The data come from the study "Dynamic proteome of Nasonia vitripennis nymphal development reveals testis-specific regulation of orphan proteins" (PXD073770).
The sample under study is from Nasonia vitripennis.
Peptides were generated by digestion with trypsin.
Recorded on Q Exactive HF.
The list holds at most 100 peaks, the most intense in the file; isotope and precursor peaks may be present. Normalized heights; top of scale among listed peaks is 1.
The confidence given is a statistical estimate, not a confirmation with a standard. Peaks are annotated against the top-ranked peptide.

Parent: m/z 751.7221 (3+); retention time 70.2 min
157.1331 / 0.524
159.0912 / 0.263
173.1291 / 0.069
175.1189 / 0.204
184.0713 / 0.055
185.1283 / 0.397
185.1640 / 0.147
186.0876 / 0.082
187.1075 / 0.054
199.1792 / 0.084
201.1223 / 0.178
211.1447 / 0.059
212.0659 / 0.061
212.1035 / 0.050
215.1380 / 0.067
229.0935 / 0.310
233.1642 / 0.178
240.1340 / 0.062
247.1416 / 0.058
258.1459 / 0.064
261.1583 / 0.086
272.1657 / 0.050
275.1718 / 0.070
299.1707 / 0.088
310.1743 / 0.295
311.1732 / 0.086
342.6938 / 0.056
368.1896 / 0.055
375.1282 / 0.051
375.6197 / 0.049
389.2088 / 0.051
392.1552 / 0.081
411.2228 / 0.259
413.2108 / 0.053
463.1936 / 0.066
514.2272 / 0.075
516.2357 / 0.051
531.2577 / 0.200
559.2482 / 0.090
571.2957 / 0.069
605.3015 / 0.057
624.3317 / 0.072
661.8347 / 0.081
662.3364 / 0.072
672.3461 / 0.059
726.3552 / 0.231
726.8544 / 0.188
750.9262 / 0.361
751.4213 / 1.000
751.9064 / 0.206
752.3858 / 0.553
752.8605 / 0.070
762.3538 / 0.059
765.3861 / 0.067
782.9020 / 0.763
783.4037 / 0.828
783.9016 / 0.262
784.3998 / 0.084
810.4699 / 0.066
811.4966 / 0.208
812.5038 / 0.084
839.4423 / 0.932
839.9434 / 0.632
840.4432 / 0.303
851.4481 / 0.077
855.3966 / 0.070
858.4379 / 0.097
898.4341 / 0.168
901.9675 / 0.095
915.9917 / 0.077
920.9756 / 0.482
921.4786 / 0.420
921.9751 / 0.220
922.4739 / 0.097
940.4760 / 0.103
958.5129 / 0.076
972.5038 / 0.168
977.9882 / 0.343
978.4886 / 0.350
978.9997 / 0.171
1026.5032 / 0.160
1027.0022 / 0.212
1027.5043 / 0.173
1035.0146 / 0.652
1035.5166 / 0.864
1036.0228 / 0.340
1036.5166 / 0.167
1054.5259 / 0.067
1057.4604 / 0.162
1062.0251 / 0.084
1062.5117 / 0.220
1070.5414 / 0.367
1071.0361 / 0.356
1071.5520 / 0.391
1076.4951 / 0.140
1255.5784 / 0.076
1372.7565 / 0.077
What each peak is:
  310.17 y2
  411.22 y3
  624.33 y5
  605.30 y10++
  661.83 y11++
  726.36 y12++
  782.90 y13++
  839.44 y14++
  920.98 y15++
  977.99 y16++
  1035.01 y17++
  1070.54 y18++
  185.13 b2
  299.17 b3
  413.21 b4
  972.50 b17++
  1026.50 y17-NH3++
  1062.03 y18-NH3++
  559.25 b5-NH3
  672.35 b6-NH3
  157.13 a2
  173.13 internal VT-CO
  186.09 internal AN
  201.12 internal VT
  229.09 internal NN
  392.16 internal NNY
  463.19 internal ANNY
  662.34 y11++ 13C
  726.85 y12++ 13C
  783.40 y13++ 13C
  783.90 y13++ 13C2
  784.40 y13++ 13C3
  839.94 y14++ 13C
  840.44 y14++ 13C2
  921.48 y15++ 13C
  921.98 y15++ 13C2
  922.47 y15++ 13C3
  978.49 y16++ 13C
  1027.00 y17-NH3++ 13C
  1027.50 y17-NH3++ 13C2
  1035.52 y17++ 13C
  1036.02 y17++ 13C2
  1036.52 y17++ 13C3
  1071.04 y18++ 13C
Peptide: LANNYILEIRDEANNVTYK
ID confidence: near certain, 99%
PTMs: none
Calculated monoisotopic mass: 2252.1437 Da
Backbone bonds with an ion: 12 of 18
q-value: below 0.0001
Source protein: UBX domain-containing protein (100116516, A0A7M7G387)
Species: Nasonia vitripennis
Precursor neutral mass: 2252.144 Da
Order taken from the database: R10-N14, N15-V16, Y18-K19